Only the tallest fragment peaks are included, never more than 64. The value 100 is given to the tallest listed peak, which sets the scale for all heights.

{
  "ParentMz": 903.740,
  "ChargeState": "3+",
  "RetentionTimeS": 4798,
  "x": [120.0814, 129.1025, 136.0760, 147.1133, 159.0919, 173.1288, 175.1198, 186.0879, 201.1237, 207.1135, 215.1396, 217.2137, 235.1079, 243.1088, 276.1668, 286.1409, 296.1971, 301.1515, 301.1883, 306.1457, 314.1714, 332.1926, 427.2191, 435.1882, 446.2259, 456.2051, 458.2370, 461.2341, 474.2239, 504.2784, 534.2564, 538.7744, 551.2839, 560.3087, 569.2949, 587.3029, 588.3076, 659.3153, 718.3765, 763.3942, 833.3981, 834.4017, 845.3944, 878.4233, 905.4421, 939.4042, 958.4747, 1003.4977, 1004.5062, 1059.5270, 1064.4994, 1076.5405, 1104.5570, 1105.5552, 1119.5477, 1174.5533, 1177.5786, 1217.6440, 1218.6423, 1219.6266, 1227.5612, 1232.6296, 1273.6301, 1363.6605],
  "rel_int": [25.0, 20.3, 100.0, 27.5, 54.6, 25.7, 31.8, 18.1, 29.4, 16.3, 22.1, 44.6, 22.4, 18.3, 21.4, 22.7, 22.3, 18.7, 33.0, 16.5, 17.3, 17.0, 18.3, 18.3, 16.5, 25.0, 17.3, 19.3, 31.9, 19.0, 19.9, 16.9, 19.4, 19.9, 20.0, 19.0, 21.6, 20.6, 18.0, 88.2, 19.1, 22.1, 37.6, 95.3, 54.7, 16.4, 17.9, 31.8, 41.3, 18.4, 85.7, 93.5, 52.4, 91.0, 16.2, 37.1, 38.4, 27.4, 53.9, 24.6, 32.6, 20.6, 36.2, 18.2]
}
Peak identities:
* 175.12 = y1 +R
* 276.17 = y2 +T
* 504.28 = y4 +DI
* 763.39 = y7 +GTT
* 878.42 = y8 +D
* 1064.50 = y9 +W
* 1227.56 = y10 +Y
* 201.12 = b2 +LS
* 939.40 = b8
* 173.13 = a2
* 243.11 = internal-GGQ
* 136.08 = immonium Y
* 159.09 = immonium W
Proposed sequence: LSSDEMYLVDSGGQYWDGTTDITR (fairly confident)
Chemical formula: C116H173N29O44S
Backbone bonds with an ion: 9 of 23
Source protein: Xaa-Pro aminopeptidase 2 (Xpnpep2, B1AVD1)
Organism: Mus musculus
Precursor neutral mass: 2708.198 Da

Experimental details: Organisms in this study: Homo sapiens and Mus musculus. The sample was digested using trypsin. Fragmented using HCD.